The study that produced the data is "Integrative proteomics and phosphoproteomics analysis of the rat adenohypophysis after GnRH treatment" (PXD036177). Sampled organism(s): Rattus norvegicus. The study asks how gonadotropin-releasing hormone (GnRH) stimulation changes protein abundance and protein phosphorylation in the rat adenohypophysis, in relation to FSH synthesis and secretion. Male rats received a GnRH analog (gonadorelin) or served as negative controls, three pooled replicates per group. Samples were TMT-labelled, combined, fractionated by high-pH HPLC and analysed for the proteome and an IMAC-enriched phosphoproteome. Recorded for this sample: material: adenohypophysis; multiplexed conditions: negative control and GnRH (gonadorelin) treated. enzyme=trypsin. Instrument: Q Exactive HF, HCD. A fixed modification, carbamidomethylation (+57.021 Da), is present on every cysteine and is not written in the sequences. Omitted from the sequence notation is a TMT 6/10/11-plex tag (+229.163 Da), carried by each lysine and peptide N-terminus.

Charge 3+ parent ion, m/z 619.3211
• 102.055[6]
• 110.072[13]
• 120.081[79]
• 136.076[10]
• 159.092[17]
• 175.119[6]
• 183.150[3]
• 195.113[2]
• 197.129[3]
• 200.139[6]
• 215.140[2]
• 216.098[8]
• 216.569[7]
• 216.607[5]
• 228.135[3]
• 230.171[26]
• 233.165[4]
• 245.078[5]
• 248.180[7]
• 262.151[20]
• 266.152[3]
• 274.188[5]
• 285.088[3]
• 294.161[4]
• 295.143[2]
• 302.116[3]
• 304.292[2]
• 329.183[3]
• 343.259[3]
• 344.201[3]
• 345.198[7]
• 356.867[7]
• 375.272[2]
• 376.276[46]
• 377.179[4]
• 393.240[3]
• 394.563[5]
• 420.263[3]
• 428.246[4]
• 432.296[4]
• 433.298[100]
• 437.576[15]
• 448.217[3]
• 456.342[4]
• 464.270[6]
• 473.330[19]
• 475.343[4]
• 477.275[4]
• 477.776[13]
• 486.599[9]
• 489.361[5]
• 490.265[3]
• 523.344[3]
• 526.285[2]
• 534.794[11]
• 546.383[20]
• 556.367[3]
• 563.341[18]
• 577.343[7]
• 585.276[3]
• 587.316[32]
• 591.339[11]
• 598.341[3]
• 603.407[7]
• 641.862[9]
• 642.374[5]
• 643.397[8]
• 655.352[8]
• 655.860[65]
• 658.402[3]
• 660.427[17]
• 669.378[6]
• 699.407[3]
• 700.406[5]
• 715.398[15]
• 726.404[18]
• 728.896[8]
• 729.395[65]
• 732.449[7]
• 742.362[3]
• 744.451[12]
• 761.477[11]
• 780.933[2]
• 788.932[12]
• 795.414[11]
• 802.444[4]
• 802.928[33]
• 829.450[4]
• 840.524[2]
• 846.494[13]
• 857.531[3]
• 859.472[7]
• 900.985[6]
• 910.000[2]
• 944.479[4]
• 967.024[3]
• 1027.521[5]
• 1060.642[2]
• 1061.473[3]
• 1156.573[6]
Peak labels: 175.119 y1+; 274.188 y2+; 490.265 y4+; 587.316 y5+; 294.161 y5++; 700.406 y6+; 829.450 y7+; 944.479 y8+; 393.240 b1+; 464.270 b2+; 563.341 b3+; 726.404 b4+; 1027.521 b6+; 1156.573 b7+; 102.055 imm E; 136.076 imm Y; 159.092 imm W; 230.171 whole tag
Top hit: YAVYWDELPSEVR (0.90)
Mods: only the fixed ones; Chemical formula: C84[13C]4H127N18[15N]O25; Calculated mass: 1854.9355 Da; Share of listed intensity explained: 17%; Bond coverage: 11 of 12; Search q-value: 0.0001; Measured neutral mass: 1854.941 Da